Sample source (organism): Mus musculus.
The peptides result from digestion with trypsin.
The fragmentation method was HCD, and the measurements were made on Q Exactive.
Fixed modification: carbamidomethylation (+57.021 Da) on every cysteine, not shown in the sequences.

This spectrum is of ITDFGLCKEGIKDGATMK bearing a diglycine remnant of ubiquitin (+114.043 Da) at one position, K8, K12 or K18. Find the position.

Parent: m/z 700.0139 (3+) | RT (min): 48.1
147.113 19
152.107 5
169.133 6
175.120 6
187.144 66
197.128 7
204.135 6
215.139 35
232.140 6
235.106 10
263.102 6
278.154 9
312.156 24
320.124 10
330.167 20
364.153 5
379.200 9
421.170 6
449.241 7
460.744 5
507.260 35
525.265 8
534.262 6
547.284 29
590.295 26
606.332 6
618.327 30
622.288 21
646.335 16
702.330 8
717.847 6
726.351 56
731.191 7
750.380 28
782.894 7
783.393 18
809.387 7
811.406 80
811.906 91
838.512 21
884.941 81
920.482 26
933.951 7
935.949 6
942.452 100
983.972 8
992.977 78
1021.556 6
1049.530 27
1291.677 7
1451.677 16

K8, not K12, is consistent with y(7) at 750.380, y(9) at 920.482 and y(10) at 1049.530. y(5) at 507.260, y(7) at 750.380 and y(10) at 1049.530: consistent with K8, not with K18. The residue carrying it is K8: ITDFGLCK[GG]EGIKDGATMK.

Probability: 99%
Matched peaks:
ion	m/z
y(1)	147.113
a(2)	187.144
b(2)-H2O	197.128
b(2)	215.139
int(DF-CO)	235.106
int(DF)	263.102
y(2)	278.154
b(3)-H2O	312.156
int(DFG)	320.124
b(3)	330.167
int(TDF)	364.153
y(3)	379.200
int(TDFG)	421.170
y(9) 2+	460.744
y(5)	507.260
b(5)	534.262
y(15) 3+	590.295
y(6)	622.288
y(11) 2+	646.335
y(12)-NH3 2+	717.847
y(12) 2+	726.351
y(7)	750.380
y(13) 2+	782.894
y(14) 2+	811.406
y(14) 2+ 13C	811.906
y(15) 2+	884.941
y(9)	920.482
y(16)-NH3 2+	933.951
y(16) 2+	942.452
y(17)-H2O 2+	983.972
y(17) 2+	992.977
y(10)	1049.530
y(11)	1291.677